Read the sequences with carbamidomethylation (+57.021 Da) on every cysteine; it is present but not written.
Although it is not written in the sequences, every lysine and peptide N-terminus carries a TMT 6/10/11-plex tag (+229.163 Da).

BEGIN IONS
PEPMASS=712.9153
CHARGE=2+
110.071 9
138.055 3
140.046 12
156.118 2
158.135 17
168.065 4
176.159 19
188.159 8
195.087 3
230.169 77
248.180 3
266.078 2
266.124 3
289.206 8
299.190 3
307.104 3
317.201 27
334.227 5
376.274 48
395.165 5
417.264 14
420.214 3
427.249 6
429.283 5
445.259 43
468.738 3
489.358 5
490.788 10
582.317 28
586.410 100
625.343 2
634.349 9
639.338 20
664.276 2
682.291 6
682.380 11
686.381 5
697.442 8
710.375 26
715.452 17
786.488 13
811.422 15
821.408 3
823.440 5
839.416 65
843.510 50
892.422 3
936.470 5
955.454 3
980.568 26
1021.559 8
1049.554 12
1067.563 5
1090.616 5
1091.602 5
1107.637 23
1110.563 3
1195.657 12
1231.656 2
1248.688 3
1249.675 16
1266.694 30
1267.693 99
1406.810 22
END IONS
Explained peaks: no ion series assigned
Best candidate: no peptide assigned
Measured neutral mass: 1423.816 Da

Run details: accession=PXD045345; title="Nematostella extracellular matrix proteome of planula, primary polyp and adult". Source species: Nematostella vectensis. Experimental condition: material: decellularized mesoglea (extracellular matrix). The peptides result from digestion with trypsin. The mass spectrometer used for acquisition was Q Exactive.